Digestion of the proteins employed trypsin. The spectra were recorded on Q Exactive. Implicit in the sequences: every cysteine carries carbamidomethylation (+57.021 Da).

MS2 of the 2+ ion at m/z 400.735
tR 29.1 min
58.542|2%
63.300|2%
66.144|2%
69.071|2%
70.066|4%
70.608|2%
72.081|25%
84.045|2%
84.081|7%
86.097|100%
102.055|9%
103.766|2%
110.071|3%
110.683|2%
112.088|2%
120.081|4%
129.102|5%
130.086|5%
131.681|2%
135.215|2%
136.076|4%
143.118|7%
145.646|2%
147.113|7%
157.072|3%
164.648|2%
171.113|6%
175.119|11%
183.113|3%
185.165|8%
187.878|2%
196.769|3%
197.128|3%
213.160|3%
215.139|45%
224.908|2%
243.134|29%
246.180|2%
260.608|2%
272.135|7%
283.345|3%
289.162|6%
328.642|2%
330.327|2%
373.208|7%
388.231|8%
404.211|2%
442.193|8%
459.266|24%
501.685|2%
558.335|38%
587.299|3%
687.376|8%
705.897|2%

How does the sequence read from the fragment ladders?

With m/z 400.735 and charge 2+, the precursor has a neutral mass of 799.455 Da.

y ions in order from the C-terminus, measured from water plus a proton (19.018):
y1 175.119: +156.101 = R
y2 289.162: +114.043 = N
y3 388.231: +99.069 = V
y4 459.266: +71.035 = A
y5 558.335: +99.069 = V
y6 687.376: +129.041 = E
How far from the last y ion to MH+? 113.09 = L/I

Record: peptide LEVAVNR, matched; mass 799.455 Da, calculated. The mass differences alone cannot distinguish L from I.

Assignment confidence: 0.99
Annotated peaks: imm. V at 72.08; imm. E-H2O at 84.05; imm. L/I at 86.10; imm. E at 102.06; imm. R-NH3 at 112.09; int VA-CO at 143.12; int VA at 171.11; y1 at 175.12; a2 at 215.14; b2 at 243.13; y2-NH3 at 272.14; y2 at 289.16; y3 at 388.23; y4 at 459.27; y5 at 558.34; y6 at 687.38